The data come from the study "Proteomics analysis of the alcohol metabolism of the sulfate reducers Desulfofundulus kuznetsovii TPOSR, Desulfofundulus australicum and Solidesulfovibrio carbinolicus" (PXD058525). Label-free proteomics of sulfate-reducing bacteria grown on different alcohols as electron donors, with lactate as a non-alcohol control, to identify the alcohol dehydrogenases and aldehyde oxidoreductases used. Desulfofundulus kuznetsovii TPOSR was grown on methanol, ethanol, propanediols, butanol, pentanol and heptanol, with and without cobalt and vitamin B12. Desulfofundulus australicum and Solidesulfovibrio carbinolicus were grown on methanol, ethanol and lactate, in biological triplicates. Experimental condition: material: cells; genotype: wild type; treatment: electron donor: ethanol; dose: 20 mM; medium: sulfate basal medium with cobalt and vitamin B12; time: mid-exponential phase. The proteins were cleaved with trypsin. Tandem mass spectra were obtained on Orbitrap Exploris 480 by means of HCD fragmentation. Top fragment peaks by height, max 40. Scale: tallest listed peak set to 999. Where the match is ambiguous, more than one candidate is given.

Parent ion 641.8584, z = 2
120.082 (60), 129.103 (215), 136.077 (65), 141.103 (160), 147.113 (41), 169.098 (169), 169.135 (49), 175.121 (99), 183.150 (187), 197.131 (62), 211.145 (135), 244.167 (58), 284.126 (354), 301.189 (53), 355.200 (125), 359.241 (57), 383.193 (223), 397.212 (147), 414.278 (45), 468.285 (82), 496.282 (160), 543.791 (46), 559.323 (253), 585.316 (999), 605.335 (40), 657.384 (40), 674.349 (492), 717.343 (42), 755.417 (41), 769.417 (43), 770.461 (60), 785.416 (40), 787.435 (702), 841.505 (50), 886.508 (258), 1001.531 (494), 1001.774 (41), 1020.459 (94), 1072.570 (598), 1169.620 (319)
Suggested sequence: IPADVLDAEIAR - 0.99
Formula: C56H95N15O19 | Theoretical neutral mass: 1281.6929 Da | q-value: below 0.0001 | Precursor neutral mass: 1281.702 Da | Order not shown by the fragments: A8-E9, I10-A11
Marked peaks: {"y1": 175.121, "y3": 359.241, "y5": 559.323, "y6": 674.349, "y7": 787.435, "y8": 886.508, "y9": 1001.531, "y10": 1072.570, "y11": 1169.620, "y11++": 585.316, "b2": 211.145, "b4": 397.212, "b5": 496.282, "y7-H2O": 769.417, "a2": 183.150, "a5": 468.285, "internal-PA-CO": 141.103, "internal-PA": 169.098, "internal-PAD": 284.126, "internal-PADV": 383.193}